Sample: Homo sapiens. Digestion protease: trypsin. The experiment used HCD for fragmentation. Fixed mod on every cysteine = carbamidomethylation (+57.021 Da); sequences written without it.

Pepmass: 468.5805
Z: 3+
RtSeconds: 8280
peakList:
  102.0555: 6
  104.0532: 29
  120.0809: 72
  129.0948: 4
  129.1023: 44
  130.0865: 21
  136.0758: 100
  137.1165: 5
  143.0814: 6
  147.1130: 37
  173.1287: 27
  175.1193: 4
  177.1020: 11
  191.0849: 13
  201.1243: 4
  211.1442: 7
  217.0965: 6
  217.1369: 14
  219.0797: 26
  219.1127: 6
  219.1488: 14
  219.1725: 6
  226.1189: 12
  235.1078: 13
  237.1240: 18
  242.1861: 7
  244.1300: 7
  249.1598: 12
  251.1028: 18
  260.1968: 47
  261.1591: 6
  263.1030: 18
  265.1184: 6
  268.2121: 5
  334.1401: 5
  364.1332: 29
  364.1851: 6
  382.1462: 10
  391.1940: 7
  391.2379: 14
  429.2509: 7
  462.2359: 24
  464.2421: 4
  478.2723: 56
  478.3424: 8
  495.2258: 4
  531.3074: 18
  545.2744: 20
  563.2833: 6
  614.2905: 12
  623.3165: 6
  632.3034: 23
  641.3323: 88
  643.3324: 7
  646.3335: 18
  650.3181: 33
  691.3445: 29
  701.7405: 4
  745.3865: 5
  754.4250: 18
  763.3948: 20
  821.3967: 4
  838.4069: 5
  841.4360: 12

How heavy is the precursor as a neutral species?
1402.720 Da; that is (m/z − 1.00728) times 3.

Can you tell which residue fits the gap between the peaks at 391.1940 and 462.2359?
The gap amounts to 71.0419; the matching residue is alanine (A) at residue mass 71.0371.

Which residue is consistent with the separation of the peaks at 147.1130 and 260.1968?
Observed difference: 113.0838. Matching residue: leucine or isoleucine (L/I). Residue mass: 113.0841.

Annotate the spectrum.
136.0758  immonium Y
641.3323  y5
120.0809  immonium F
478.2723  y4
260.1968  y2
129.1023  y1-H2O
147.1130  y1
650.3181  b6
104.0532  immonium M
364.1332  int YSM-H2O
173.1287  int SL-CO
219.0797  int SM
462.2359  b4
632.3034  b6-H2O
130.0865  y1-NH3
545.2744  b5-H2O
763.3948  b7
754.4250  y6
251.1028  int YS
263.1030  int N(+0.98)F
391.2379  y3
235.1078  int N(+0.98)F-CO
191.0849  int SM-CO
226.1189  b2-H2O
382.1462  int YSM
244.1300  b2
391.1940  b3
242.1861  y2-H2O
364.1851  int SLY
623.3165  y5-H2O
563.2833  b5
219.1127  int FA
334.1401  int N(+0.98)FA
745.3865  b7-H2O
495.2258  int LYSM
201.1243  int SL

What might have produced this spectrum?
KN(+0.98)FATSLYSMIK
Match confidence: confident